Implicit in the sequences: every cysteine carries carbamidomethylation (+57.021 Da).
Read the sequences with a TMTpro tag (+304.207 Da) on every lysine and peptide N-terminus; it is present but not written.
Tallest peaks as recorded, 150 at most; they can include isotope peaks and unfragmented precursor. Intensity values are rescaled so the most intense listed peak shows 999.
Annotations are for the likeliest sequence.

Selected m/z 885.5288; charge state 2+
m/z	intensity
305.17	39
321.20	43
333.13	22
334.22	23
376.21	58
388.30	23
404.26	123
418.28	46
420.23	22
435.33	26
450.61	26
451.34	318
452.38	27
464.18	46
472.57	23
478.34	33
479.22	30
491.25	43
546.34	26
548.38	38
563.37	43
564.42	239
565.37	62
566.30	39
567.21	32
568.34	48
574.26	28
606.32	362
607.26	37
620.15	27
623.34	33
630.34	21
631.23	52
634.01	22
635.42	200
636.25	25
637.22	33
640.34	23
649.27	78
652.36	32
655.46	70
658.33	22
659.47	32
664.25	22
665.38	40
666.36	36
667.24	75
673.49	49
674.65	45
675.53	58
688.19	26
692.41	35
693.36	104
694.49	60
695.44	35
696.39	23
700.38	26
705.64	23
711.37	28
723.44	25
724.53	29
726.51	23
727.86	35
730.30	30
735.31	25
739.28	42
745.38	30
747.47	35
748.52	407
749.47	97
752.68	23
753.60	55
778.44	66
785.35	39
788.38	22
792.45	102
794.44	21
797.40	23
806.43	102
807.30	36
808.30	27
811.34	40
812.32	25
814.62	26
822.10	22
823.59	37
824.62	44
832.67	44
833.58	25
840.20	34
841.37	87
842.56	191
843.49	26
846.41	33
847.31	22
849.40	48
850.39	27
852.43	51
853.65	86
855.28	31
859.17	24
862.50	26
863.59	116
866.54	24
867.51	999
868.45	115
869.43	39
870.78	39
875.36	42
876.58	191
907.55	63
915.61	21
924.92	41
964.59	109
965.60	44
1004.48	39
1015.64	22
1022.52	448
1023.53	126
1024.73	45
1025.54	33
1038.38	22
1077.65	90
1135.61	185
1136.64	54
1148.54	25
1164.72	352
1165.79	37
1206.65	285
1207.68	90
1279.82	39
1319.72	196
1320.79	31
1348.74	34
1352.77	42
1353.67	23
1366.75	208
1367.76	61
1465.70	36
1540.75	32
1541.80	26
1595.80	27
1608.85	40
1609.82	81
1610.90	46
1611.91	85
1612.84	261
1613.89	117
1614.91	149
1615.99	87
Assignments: y1 = 451.34 | y2 = 564.42 | y3 = 635.42 | y4 = 748.52 | y5 = 863.59 | y6 = 964.59 | y7 = 1077.65 | y8 = 1164.72 | y9 = 1279.82 | y10 = 1366.75 | b1 = 404.26 | b2 = 491.25 | b3 = 606.32 | b4 = 693.36 | b5 = 806.43 | b6 = 907.55 | b7 = 1022.52 | b8 = 1135.61 | b9 = 1206.65 | b10 = 1319.72 | y2-H2O = 546.34 | y10-H2O = 1348.74 | b7-H2O = 1004.48 | a1 = 376.21 | a4 = 665.38 | precursor-H2O^2 = 876.58 | y1 13C = 452.38 | y2 13C = 565.37 | b3 13C = 607.26 | y3 13C = 636.25 | b4 13C = 694.49 | y4 13C = 749.47 | b5 13C = 807.30 | y6 13C = 965.60 | b7 13C = 1023.53 | b8 13C = 1136.64 | y8 13C = 1165.79 | b9 13C = 1207.68 | b10 13C = 1320.79 | y10 13C = 1367.76
Possible identities:
1. VSDSLTDLALK: 99%
Mods: only the fixed ones
Elemental formula: C66[13C]14H138N14[15N]4O25
Share of listed intensity explained: 48%
Taxon: Homo sapiens

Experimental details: Sample: Homo sapiens. Biotin-labelled proteins captured on streptavidin magnetic beads, eluted by boiling, digested, TMT labelled, peptides fractionated; LC-MS/MS on Q Exactive Orbitrap. Experimental condition: strain: HEK293; material: streptavidin pulldown of cell lysate; extract: biotinylated proteins (BASU proximity labelling, streptavidin enrichment); mixed conditions: ZIKV sfRNA-BoxB or control RNA motif, Zika virus or mock infection. Digestion of the proteins employed trypsin. Instrument used: Q Exactive HF. Fragmentation used: CID. Fragment m/z values are accurate only to about 0.5.